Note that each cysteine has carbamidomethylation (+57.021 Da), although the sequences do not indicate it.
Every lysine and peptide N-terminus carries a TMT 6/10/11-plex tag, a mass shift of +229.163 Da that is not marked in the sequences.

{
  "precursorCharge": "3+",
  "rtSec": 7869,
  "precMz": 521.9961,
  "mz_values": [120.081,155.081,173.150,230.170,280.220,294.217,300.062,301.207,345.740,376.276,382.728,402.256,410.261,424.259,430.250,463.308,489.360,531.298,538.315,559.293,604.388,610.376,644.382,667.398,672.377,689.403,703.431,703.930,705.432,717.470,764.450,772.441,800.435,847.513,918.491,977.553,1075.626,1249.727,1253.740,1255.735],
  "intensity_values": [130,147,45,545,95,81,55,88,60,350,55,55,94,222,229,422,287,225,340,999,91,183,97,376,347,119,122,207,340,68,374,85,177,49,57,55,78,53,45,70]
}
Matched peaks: 376.276 y1 +K, 489.360 y2 +L, 604.388 y3 +D, 717.470 y4 +I, 977.553 y6 +ME, 294.217 b1^2 +K, 847.513 b3 +ME, 424.259 b3^2, 1075.626 b5 +ID, 538.315 b5^2, 230.170 whole tag
Top candidate: KMEIDLK
Match probability: 0.99
Formula: C62[13C]12H129N12[15N]3O18S; Calculated monoisotopic mass: 1562.9674 Da; Precursor error: -0.6 ppm; Bond coverage: 5 of 6; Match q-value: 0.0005
Likely interfering peptide: AEELQPGFSK, charge 3, m/z 521.96; its peaks: 430.250 b2, 463.308 y2, 559.293 b3, 610.376 y3, 667.398 y4, 672.377 b4, 764.450 y5, 800.435 b5

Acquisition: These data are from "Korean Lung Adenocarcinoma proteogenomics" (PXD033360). The sample material stems from Homo sapiens. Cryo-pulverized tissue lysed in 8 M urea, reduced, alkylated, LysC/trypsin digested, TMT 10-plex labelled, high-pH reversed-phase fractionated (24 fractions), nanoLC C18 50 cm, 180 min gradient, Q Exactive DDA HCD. Recorded for this sample: material: lung tissue; clinical group: never-smoker lung adenocarcinoma without EGFR or ALK alteration; extract: tryptic peptides, high-pH reversed-phase fraction, global proteome; fraction: 12. Peptides were produced with trypsin as the protease. Recorded with HCD fragmentation (instrument: Q Exactive).